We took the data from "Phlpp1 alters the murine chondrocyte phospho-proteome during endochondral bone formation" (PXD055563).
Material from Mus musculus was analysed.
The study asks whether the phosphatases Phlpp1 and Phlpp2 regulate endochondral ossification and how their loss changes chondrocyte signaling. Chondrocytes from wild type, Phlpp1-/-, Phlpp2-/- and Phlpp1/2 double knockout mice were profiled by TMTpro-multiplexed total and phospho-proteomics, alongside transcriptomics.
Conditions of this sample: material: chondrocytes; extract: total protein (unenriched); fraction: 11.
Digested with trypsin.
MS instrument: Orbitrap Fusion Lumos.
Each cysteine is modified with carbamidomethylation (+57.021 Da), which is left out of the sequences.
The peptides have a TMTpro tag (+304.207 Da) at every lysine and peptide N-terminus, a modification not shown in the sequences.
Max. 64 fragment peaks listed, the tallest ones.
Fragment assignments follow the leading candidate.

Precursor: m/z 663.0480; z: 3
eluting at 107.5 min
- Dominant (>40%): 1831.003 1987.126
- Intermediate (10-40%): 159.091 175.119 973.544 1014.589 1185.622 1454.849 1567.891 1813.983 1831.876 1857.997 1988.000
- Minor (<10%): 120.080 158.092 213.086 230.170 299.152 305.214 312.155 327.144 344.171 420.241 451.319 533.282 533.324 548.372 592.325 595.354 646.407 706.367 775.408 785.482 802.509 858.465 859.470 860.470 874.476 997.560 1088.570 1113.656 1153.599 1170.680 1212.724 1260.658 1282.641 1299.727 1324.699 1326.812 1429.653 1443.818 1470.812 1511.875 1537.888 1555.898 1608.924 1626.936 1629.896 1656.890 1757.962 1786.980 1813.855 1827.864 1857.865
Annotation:
175.119 y1+ +R
533.282 y4+ +TAW
775.408 y6+ +LE
874.476 y7+ +V
973.544 y8+ +V
1088.570 y9+ +D
1185.622 y10+ +P
1567.891 y13+ +LLR
420.241 b1+ +D
533.324 b2+ +L
646.407 b3+ +L
802.509 b4+ +R
1014.589 b6+ +PD
1113.656 b7+ +V
1212.724 b8+ +V
1454.849 b10+ +LE
1555.898 b11+ +T
1626.936 b12+ +A
158.092 y1-NH3+
344.171 y2-NH3+
1324.699 y11-NH3+
785.482 b4-NH3+
997.560 b6-NH3+
1537.888 b11-H2O+
1608.924 b12-H2O+
1987.126 parent+
213.086 internal-PD
312.155 internal-PDV
159.091 W immonium
305.214 tag ion
Sequences that fit: {"DLLRPDVVLETAWR": 0.99}
Molecular formula: C84[13C]7H148N22[15N]2O25 | Monoisotopic mass: 1986.1223 Da | Intensity explained: 51% | Bonds covered: 12 of 13 | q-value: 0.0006 | Peptide ends: one end was not made by the enzyme | Stretches of unproven order: L9-E10